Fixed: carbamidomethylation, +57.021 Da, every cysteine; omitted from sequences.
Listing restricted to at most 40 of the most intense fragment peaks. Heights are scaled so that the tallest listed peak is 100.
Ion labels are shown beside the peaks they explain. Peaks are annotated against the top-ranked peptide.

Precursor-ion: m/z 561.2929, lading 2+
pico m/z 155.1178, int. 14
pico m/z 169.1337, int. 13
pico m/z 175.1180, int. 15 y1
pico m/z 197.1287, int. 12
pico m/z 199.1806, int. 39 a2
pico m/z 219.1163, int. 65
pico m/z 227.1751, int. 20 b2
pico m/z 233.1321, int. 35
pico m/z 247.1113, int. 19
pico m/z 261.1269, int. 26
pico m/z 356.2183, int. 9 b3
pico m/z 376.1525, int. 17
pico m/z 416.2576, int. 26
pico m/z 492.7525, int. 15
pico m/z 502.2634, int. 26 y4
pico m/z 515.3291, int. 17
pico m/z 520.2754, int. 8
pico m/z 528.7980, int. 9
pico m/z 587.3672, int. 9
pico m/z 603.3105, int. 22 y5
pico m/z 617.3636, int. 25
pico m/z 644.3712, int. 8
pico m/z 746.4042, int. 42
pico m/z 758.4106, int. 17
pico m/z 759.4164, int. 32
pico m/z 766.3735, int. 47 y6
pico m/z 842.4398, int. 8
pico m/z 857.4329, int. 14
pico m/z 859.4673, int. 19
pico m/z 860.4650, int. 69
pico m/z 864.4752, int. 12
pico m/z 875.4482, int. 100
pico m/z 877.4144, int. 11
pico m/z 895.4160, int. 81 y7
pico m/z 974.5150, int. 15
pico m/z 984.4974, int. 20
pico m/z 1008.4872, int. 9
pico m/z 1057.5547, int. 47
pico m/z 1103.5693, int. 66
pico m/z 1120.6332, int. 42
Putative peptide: LLEYTPTER (99%)
Elemental formula: C50H80N12O17
Matched intensity: 24%
Backbone bonds with an ion: 5 of 8
From protein: Protein kinase domain-containing protein (SMACR_04408, A0A8S8ZN98)
Protein positions: 277-285
Protein's organism: Sordaria macrospora
Order not shown by the fragments: P6-E8

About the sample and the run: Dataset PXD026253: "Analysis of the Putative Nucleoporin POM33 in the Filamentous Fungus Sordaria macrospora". The sample was obtained from Sordaria macrospora. Recorded for this sample: material: mycelium; medium: biomalt maize medium (BMM), liquid; time: 3 days growth; extract: anti-TagRFP-T pulldown, in-gel tryptic digest. The proteins had been digested by trypsin. Acquisition instrument: Q Exactive HF. Note that fragments of known charge are reported as if singly charged.